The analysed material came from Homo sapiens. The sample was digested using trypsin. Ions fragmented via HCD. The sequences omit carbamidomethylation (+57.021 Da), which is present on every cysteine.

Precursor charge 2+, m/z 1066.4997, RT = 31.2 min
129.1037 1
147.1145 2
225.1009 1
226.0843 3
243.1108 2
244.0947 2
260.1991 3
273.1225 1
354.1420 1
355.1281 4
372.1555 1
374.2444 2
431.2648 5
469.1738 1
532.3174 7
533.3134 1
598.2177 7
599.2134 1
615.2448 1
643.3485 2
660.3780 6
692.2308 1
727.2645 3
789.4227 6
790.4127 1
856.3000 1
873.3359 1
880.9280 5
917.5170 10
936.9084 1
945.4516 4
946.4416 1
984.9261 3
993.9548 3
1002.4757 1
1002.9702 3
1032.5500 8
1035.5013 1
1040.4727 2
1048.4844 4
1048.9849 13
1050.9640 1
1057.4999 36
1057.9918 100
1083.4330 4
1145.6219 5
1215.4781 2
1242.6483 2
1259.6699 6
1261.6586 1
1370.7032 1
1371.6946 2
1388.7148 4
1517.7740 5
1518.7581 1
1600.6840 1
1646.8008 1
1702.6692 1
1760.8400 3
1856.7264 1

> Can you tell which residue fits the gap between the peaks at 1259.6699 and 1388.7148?
The gap amounts to 129.0449; the matching residue is glutamate (E) at residue mass 129.0426.

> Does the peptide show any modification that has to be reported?
No, none.

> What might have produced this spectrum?
  QNENEEENLDKEQTGNLK, 0.99

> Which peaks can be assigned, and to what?
y1-18: 129.1037
y1: 147.1145
b2-18: 225.1009
b2-17: 226.0843
b2: 243.1108
NE internal: 244.0947
y2: 260.1991
TGN internal: 273.1225
b3-18: 354.1420
b3-17: 355.1281
b3: 372.1555
y3: 374.2444
y4: 431.2648
b4-17: 469.1738
y5: 532.3174
b5-17: 598.2177
b5: 615.2448
y6-17: 643.3485
y6: 660.3780
b6-17: 727.2645
y7: 789.4227
b7-17: 856.3000
b7: 873.3359
y15^2: 880.9280
y8: 917.5170
b16^2: 936.9084
y16^2: 945.4516
b17-17^2: 984.9261
y17-17^2: 993.9548
y17^2: 1002.4757
y9: 1032.5500
prec-18^2: 1057.4999
prec-17^2: 1057.9918
b9-17: 1083.4330
y10: 1145.6219
b10: 1215.4781
y11-17: 1242.6483
y11: 1259.6699
y12-18: 1370.7032
y12-17: 1371.6946
y12: 1388.7148
y13: 1517.7740
b13: 1600.6840
y14: 1646.8008
y15: 1760.8400

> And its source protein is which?
ATP-dependent RNA helicase DDX24 (DDX24, Q9GZR7), residues 353 to 370.

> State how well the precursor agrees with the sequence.
Theory gives m/z 1066.4905; the error is then +8.6 ppm.

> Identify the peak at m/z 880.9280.
m/z 880.9280 = y15^2; the last 15 residues (NEEENLDKEQTGNLK), charge 2+.

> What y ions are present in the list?
y1, y2, y3, y4, y5, y6, y7, y8, y9, y10, y11, y12, y13, y14, y15, y16 and y17.